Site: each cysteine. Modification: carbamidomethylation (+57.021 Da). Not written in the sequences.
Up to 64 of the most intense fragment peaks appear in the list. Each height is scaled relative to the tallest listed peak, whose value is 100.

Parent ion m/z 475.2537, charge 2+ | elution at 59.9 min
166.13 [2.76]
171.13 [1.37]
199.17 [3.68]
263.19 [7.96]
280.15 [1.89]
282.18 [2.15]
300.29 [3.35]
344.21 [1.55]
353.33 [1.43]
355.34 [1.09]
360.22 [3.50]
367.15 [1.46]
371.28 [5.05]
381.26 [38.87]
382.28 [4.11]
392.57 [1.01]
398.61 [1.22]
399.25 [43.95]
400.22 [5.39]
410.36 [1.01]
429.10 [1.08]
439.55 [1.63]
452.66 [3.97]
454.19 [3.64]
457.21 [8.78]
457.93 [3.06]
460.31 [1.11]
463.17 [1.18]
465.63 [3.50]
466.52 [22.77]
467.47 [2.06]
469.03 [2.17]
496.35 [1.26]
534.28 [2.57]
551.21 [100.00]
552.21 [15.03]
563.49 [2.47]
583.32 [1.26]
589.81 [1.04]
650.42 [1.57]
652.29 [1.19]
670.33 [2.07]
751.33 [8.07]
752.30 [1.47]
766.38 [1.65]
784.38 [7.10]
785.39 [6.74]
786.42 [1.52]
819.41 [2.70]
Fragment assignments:
166.13,y1
280.15,y2
454.19,y4
551.21,y5
751.33,y7
199.17,b2
300.29,b3
399.25,b4
496.35,b5
670.33,b7
784.38,b8
263.19,y2-NH3
534.28,y5-NH3
282.18,b3-H2O
381.26,b4-H2O
371.28,a4
466.52,precursor-H2O++
382.28,b4-H2O 13C
400.22,b4 13C
552.21,y5 13C
752.30,y7 13C
Leading candidate: VVTVPSSNF
Match probability: 99%
Not ruled out: none
Calculated monoisotopic mass: 948.4916 Da; Precursor error: +1.3 ppm; Matched intensity: 82%; Backbone bonds with an ion: 6 of 8; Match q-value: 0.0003; Protein match: Immunoglobulin heavy constant gamma 2 (IGHG2, P01859); Location: 68-76; Termini: one end was not made by the enzyme; Order not shown by the fragments: none

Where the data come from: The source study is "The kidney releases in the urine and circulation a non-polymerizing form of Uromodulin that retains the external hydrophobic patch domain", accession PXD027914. The sample material stems from Homo sapiens. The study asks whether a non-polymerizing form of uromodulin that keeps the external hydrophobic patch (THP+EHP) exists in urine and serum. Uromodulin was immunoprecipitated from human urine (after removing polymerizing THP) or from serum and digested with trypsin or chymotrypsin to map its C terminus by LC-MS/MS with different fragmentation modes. Conditions of this sample: method: Orbitrap Fusion Lumos, chymotrypsin digest, CID. Protein digestion was performed with chymotrypsin. For these spectra the fragmentation method was CID. Fragment masses are of low resolution, good to about 0.5 m/z.